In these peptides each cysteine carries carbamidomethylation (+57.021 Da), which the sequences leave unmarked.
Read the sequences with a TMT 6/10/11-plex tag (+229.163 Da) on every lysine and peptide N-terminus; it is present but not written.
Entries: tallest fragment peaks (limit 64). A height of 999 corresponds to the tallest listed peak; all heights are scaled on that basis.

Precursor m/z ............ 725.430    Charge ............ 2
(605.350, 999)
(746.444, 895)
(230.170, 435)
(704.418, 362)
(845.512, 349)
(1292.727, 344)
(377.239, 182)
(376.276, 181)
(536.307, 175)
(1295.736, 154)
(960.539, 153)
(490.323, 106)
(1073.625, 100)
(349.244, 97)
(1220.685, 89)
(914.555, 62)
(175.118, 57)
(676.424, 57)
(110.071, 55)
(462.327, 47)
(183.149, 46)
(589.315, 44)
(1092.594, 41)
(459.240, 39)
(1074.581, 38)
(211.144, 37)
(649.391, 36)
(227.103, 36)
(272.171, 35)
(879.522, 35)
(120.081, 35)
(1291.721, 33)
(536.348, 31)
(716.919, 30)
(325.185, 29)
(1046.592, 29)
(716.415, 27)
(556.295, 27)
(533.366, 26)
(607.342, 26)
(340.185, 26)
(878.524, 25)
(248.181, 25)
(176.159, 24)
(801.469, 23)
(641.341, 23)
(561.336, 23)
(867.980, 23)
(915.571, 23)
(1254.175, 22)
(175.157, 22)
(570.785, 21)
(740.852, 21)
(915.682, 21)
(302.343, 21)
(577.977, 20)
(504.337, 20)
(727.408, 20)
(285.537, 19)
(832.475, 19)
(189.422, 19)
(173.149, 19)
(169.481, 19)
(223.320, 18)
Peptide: FLDVPLCK - 99%
Matched intensity: 73% | Bond coverage: 7 of 7 | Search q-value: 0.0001 | Source protein: Folate receptor-like domain-containing protein (FOLR1, A0ABI8A8Z9) | Species: Felis catus | Stretches of unproven order: none
Fragment matches:
- y1, 376.276
- y2, 536.307
- y3, 649.391
- y4, 746.444
- y5, 845.512
- y6, 960.539
- y7, 1073.625
- b1, 377.239
- b2, 490.323
- b3, 605.350
- b4, 704.418
- b5, 801.469
- b6, 914.555
- b7, 1074.581
- a1, 349.244
- a2, 462.327
- a4, 676.424
- a7, 1046.592
- parent-NH3 2+, 716.919
- int. PL-CO, 183.149
- int. PL, 211.144
- Imm-F, 120.081
- whole tag, 230.170

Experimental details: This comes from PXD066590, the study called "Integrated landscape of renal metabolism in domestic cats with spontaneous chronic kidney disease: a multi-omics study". Organism: Felis catus. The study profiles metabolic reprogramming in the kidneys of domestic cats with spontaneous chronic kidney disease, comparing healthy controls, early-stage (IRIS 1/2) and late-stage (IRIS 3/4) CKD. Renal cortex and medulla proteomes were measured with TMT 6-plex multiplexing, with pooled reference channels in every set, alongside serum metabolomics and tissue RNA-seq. Recorded for this sample: material: kidney medulla. Proteins were proteolysed with trypsin. The data come from Orbitrap Fusion Lumos.